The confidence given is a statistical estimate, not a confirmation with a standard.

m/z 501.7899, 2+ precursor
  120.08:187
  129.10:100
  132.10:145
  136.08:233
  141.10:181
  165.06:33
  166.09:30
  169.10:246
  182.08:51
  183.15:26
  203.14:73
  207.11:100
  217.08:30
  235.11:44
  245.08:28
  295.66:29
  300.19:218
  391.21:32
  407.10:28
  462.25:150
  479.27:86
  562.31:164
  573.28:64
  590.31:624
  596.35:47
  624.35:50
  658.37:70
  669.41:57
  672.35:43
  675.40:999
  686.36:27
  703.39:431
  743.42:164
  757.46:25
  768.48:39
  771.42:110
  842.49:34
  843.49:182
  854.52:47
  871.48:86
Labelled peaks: 132.10 y1 +L, 203.14 y2 +A, 300.19 y3 +P, 391.21 b3 +RYA, 462.25 b4 +A, 590.31 b5 +Q, 295.66 b5^2, 703.39 b6 +L, 871.48 b8 +PA, 573.28 b5-NH3, 686.36 b6-NH3, 562.31 a5, 675.40 a6, 843.49 a8, 136.08 Y immonium
Rank 1: RYAAQLPAL
Posterior probability: 99%
Mods: none
Elemental formula: C46H75N13O12
Precursor error: -0.6 ppm
Share of listed intensity explained: 65%
Bond coverage: 6 of 8
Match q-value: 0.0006
Protein: Proline-, glutamic acid- and leucine-rich protein 1 (PELP1, Q8IZL8)
Position in protein: 160-168
Organism: Homo sapiens
Measured neutral mass: 1001.565 Da

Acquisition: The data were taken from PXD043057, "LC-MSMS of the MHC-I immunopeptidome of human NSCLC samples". Taxonomy: Homo sapiens. Measurement was carried out with no protease digestion. For these measurements the instrument was orbitrap.